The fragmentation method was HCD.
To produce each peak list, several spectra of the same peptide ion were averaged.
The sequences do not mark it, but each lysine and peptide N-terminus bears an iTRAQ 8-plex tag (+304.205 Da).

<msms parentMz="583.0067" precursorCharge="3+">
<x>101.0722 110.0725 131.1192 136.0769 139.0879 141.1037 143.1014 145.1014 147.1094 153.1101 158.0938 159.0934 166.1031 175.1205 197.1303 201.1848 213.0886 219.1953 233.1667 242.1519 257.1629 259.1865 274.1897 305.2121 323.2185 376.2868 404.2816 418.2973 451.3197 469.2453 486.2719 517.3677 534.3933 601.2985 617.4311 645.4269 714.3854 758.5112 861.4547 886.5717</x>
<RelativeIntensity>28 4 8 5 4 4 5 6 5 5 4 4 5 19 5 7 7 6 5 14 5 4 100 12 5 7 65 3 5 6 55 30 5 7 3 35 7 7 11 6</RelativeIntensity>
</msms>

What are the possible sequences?
VLQLQFIDPDVR
Confidence in the match: 99%

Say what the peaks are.
y2 274.1897 | b1 404.2816 | y4 486.2719 | b3 645.4269 | b2 517.3677 | Q immonium 101.0722 | y1 175.1205 | LQ internal 242.1519 | tag ion 305.2121 | y7 861.4547 | y5 601.2985 | b4 758.5112 | a1 376.2868 | DP internal 213.0886 | y6 714.3854 | y4-NH3 469.2453 | b5 886.5717 | y2-NH3 257.1629 | y1-NH3 158.0938 | a3 617.4311

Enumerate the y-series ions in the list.
y1, y2, y4, y5, y6 and y7.

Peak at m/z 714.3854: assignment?
The ion y6 accounts for m/z 714.3854: the last 6 residues (IDPDVR), charge 1+.

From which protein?
UPF0227 protein YcfP (ycfP, P0A8E1), residues 19 to 30.